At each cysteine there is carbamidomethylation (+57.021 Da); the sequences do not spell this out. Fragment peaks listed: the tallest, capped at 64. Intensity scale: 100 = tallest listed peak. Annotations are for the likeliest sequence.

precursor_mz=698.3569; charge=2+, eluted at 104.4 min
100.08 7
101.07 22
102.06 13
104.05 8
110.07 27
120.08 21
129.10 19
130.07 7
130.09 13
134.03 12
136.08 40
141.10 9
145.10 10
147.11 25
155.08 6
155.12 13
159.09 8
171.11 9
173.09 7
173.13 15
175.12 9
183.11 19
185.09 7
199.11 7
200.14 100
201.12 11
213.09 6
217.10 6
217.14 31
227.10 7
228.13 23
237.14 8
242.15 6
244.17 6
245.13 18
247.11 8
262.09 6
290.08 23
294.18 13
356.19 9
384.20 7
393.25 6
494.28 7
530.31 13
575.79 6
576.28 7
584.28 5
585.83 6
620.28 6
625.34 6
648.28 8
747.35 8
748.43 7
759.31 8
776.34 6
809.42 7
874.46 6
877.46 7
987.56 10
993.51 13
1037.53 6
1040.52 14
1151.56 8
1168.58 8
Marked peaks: {"147.11": "y1 +K", "294.18": "y2 +F", "393.25": "y3 +V", "530.31": "y4 +H", "877.46": "y7 +EAF", "1040.52": "y8 +Y", "1168.58": "y9 +Q", "228.13": "b2 +NI", "356.19": "b3 +Q", "129.10": "y1-18", "130.09": "y1-17", "1151.56": "y9-17", "575.79": "y9-18(2+)", "576.28": "y9-17(2+)", "200.14": "a2", "237.14": "int HV", "242.15": "int IQ", "384.20": "int FHV", "101.07": "Q immonium", "102.06": "E immonium", "110.07": "H immonium", "120.08": "F immonium", "136.08": "Y immonium"}
Assignment: NIQYEAFHVFK (secure)
Modified residues: none | Formula: C67H94N16O17 | Calculated mass: 1394.6983 Da | Precursor mass error: +0.7 ppm | Bond coverage: 7 of 10 | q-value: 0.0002

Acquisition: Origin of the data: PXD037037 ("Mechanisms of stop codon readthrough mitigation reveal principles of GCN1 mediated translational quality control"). Organisms in this study: Caenorhabditis elegans and Homo sapiens. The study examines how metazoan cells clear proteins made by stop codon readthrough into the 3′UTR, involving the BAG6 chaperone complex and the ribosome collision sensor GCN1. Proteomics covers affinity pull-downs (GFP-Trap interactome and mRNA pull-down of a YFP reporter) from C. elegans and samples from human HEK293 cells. The proteins had been digested by trypsin. The instrument in this experiment was Q Exactive HF; ions were fragmented by HCD.